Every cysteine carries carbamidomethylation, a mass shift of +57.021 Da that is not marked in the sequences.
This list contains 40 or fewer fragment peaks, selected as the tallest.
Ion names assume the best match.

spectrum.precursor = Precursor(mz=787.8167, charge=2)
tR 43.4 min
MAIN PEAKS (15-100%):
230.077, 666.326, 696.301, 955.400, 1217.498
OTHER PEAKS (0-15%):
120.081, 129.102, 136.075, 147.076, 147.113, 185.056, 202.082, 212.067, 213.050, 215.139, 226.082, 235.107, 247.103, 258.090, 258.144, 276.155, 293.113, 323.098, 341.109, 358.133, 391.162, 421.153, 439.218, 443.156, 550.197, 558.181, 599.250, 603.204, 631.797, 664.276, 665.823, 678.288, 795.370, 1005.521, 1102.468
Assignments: y1 = 147.113 | y2 = 276.155 | y3 = 439.218 | y4 = 599.250 | y5 = 696.301 | y6 = 795.370 | y7 = 955.400 | y8 = 1102.468 | y9 = 1217.498 | b2 = 230.077 | b3 = 358.133 | y1-H2O = 129.102 | y2-H2O = 258.144 | y5-H2O = 678.288 | y10-H2O^2 = 664.276 | b2-H2O = 212.067 | b2-NH3 = 213.050 | b3-NH3 = 341.109 | b5-NH3 = 603.204 | a2 = 202.082 | int. PC = 258.090 | int. YE = 293.113 | int. QN[Deamidated]F = 391.162 | int. PCY = 421.153 | int. PCYE = 550.197 | imm. F = 120.081 | imm. Y = 136.075
Candidate: DNQN[Deamidated]FCVPCYEK
Estimated probability: 0.98
Modifications: deamidation on N4 | Chemical formula: C66H95N17O24S2 | Precursor mass error: +0.7 ppm | Share of listed intensity explained: 80% | Backbone bonds with an ion: 10 of 11

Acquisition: Organism: Homo sapiens. Recorded for this sample: strain: HCA2-hTert; material: primary fibroblasts; genotype: ATG5 knockout; treatment: heavy SILAC labeling (13C6 Arg, 13C6 Lys); time: 4 days of labeling; medium: SILAC MEM with 15% dialyzed FBS; setting: confluent quiescent culture; fraction: 2. The peptides result from digestion with trypsin. Dissociation method: HCD.